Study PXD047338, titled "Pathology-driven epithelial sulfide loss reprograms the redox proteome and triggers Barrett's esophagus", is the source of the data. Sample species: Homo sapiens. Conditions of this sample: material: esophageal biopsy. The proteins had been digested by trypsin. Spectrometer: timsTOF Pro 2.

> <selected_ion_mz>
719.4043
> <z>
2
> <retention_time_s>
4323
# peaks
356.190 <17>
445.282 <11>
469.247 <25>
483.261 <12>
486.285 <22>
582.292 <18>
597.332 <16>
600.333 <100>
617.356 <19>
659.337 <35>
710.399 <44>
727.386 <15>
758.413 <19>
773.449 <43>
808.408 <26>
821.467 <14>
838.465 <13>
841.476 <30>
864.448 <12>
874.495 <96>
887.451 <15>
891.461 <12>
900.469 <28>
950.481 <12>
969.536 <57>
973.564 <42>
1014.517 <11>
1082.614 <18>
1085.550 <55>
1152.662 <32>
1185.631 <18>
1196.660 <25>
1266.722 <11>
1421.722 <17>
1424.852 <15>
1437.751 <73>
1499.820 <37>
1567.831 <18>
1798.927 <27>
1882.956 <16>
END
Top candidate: LQNLQLQPGN[+0.9840]AKL
Match confidence: more likely than not
Peaks accounted for: 600.33 (y6) | 841.48 (y8) | 969.54 (y9) | 1082.61 (y10) | 1196.66 (y11) | 356.19 (b3) | 597.33 (b5) | 838.47 (b7) | 710.40 (p-H2O++)